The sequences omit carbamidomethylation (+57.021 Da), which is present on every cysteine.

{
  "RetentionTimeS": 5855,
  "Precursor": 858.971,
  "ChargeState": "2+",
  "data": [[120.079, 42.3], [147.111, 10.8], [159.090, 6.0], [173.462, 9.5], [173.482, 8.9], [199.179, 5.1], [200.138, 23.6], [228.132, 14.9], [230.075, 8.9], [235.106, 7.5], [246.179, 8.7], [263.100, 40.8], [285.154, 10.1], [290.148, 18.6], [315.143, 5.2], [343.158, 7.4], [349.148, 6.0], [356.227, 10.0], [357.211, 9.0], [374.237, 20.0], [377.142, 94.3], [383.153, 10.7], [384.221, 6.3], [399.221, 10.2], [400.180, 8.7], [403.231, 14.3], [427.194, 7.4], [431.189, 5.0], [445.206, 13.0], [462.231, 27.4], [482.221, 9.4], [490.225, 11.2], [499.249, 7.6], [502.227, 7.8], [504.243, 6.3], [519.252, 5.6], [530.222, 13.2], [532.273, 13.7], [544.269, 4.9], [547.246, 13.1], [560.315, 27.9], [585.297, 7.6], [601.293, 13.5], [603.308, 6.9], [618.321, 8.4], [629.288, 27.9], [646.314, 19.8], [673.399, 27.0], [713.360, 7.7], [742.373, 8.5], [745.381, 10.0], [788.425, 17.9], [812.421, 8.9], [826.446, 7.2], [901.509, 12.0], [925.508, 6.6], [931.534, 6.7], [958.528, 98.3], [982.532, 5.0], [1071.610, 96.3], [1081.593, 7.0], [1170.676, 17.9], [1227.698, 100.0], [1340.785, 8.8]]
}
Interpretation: FDNIGVIGLDLWQVK (confidence 0.99)
PTMs: none
Formula: C81H125N19O22
Theoretical neutral mass: 1715.9247 Da
Intensity explained: 80%
Backbone bonds with an ion: 13 of 14
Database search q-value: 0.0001
Ion assignments:
1227.70 y11
958.53 y8
1071.61 y9
377.14 b3
120.08 imm. F
263.10 b2
629.29 b6-NH3
560.32 y4
462.23 a4
673.40 y5
200.14 internal-NI-CO
374.24 y3
646.31 b6
1170.68 y10
788.43 y6
228.13 internal-NI
530.22 b5-NH3
547.25 b5
901.51 y7
490.23 b4
147.11 y1
399.22 internal-IGLD
285.15 internal-NIG
356.23 y3-H2O
357.21 y3-NH3
230.08 internal-DN
1340.79 y12
400.18 internal-DNIG
246.18 y2
742.37 b7-NH3
618.32 a6
235.11 a2
343.16 internal-DNI
384.22 internal-NIGV
159.09 imm. W
349.15 a3
519.25 a5
315.14 internal-WQ

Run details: Sampled organism(s): Labeo rohita. Proteomic comparison of intestine tissue of Labeo rohita (rohu) infected with Aeromonas hydrophila versus PBS-injected controls, sampled 48 hours after challenge. Label-free discovery proteomics on four pooled samples per group, with targeted SRM validation. Conditions of this sample: material: intestine tissue; treatment: vehicle (PBS injection); time: 48 hours post infection. Proteins were proteolysed with trypsin. Spectra were recorded on Orbitrap Fusion using HCD fragmentation.